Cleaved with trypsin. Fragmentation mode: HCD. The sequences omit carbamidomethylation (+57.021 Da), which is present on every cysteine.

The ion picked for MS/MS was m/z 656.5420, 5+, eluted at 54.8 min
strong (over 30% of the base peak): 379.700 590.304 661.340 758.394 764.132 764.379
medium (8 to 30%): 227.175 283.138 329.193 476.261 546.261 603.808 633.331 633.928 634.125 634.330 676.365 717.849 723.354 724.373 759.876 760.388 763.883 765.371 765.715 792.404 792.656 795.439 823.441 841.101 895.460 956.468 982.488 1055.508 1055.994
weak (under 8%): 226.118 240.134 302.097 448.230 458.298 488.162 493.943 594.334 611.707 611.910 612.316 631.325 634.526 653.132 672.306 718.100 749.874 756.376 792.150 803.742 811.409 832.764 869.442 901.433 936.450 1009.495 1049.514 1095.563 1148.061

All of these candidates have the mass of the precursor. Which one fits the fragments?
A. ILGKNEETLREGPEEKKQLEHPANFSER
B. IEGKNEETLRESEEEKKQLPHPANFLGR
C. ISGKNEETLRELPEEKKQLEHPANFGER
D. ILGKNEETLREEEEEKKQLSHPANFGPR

Option D. Matches (b and y ions) = 4 for A, 1 for B, 1 for C and 16 for D.

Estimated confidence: very strong, 99%
Fragment ions:
- 227.18: b2
- 283.14: int PAN
- 329.19: y3
- 379.70: y7 2+
- 448.23: y8 2+
- 476.26: y4
- 493.94: y13 3+
- 590.30: y5
- 603.81: y11-NH3 2+
- 612.32: y11 2+
- 653.13: prec-NH3 5+
- 661.34: y6
- 676.37: y12 2+
- 758.39: y7
- 841.10: b21 3+
- 895.46: y8
- 956.47: y24 3+
- 982.49: y9
- 1095.56: y10